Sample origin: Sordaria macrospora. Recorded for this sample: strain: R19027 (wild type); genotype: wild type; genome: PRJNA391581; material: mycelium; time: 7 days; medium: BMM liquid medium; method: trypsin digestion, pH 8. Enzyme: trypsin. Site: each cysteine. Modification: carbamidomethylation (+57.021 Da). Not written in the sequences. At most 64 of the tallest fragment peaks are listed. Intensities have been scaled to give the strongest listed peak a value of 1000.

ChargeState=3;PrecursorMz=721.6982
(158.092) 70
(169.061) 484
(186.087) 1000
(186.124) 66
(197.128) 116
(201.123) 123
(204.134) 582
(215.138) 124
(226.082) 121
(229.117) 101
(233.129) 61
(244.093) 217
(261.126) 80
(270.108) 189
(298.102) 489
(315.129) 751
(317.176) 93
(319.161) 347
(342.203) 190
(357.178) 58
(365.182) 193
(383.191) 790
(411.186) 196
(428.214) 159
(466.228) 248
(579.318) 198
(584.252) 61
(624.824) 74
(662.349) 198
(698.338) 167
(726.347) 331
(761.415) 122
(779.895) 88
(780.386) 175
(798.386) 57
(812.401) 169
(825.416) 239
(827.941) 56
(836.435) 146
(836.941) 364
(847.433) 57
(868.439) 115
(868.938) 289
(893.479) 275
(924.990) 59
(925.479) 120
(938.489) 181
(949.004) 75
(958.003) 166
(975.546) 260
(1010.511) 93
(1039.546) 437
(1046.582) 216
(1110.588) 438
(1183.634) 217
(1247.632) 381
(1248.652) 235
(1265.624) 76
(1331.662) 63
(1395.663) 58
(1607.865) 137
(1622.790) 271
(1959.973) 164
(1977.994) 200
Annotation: 204.134 y2; 319.161 y3; 466.228 y4; 579.318 y5; 726.347 y6; 825.416 y7; 938.489 y8; 1039.546 y9; 1110.588 y10; 1247.632 y11; 1622.790 y14; 868.439 y15++; 924.990 y16++; 1977.994 y17; 186.087 b2; 315.129 b3; 428.214 b4; 1959.973 b17; 186.124 y2-H2O; 662.349 y6-CH4SO; 761.415 y7-CH4SO; 975.546 y9-CH4SO; 1046.582 y10-CH4SO; 836.435 y15-CH4SO++; 169.061 b2-NH3; 298.102 b3-NH3; 411.186 b4-NH3; 158.092 a2; 197.128 internal TL-H2O; 201.123 internal LD-CO; 215.138 internal TL; 226.082 internal NE-H2O; 229.117 internal LD; 244.093 internal NE; 261.126 internal IM(+15.99); 342.203 internal LLD; 357.178 internal NEL
Suggested sequence: ANELLDIM(+15.99)HATLVM(+15.99)LFDGK
Match confidence: secure, 99%
Other candidates: none found
Monoisotopic mass: 2162.0752 Da
Precursor error: -1.1 ppm
Explained intensity: 68%
Cleavages seen: 14 of 18
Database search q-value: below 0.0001
Source protein: S-adenosyl-L-methionine-dependent methyltransferase (SMACR_09155, A0A8S8ZG61)
Location: 106-124
Organism: Sordaria macrospora
Observed mass: 2162.073 Da
Residues whose order the peaks leave open: A1-N2, D6-M8, G18-K19